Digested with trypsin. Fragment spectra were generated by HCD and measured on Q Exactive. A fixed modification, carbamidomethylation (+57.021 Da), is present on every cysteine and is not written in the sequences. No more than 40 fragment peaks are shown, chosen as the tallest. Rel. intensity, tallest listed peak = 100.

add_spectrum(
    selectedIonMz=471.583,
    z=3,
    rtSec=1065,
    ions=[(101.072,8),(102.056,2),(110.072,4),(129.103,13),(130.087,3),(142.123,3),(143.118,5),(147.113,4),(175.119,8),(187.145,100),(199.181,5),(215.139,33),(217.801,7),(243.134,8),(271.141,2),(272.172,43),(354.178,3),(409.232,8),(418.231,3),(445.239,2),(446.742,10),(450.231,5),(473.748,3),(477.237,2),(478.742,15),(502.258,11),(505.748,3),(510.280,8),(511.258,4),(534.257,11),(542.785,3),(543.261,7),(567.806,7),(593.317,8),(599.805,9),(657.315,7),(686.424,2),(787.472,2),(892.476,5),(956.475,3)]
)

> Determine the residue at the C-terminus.
R (arginine).

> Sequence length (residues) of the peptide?
Residues: 11.

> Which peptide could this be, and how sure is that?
{"TLIEGK(+114.04)M(+15.99)THPR": "99%"}

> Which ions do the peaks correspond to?
- a2+, 187.145
- y2+, 272.172
- b2+, 215.139
- y7++, 478.742
- y8-H2O++, 534.257
- y7-CH4SO++, 446.742
- y9++, 599.805
- y5-CH4SO+, 593.317
- y4+, 510.280
- y1+, 175.119
- internal IE, 243.134
- y3+, 409.232
- y9-CH4SO++, 567.806
- y8++, 543.261
- y5+, 657.315
- y6++, 450.231
- y7-CH4SO+, 892.476
- imm(H), 110.072
- y6-CH4SO++, 418.231
- y7+, 956.475
- imm(E), 102.056